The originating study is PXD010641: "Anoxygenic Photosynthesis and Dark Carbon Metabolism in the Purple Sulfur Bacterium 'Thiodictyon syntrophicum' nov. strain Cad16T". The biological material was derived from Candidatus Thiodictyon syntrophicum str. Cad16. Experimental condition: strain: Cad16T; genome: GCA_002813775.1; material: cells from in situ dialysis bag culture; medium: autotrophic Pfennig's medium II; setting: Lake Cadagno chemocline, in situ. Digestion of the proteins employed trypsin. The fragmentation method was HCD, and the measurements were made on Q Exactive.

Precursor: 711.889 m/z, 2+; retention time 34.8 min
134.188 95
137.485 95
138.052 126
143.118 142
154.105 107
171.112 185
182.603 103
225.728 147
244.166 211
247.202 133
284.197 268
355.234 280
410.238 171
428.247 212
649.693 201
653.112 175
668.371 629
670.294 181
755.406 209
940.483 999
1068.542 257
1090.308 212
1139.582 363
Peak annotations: 940.483: y9, 1068.542: y10 +Q, 1139.582: y11 +A, 171.112: b2 +AV, 284.197: b3 +I, 355.234: b4 +A, 668.371: b7 +QGQ, 755.406: b8 +S, 143.118: a2
Potential peptides:
- AVIAQGQSPERPAV (prob. 0.90)
Molecular formula: C61H103N19O20; Calculated monoisotopic mass: 1421.7627 Da; Bonds covered: 6 of 13; Protein match: Aspartate/glutamate/uridylate kinase domain-containing protein (THSYN_31740, A0A2K8UIU3); Location: 196-209; Measured neutral mass: 1421.763 Da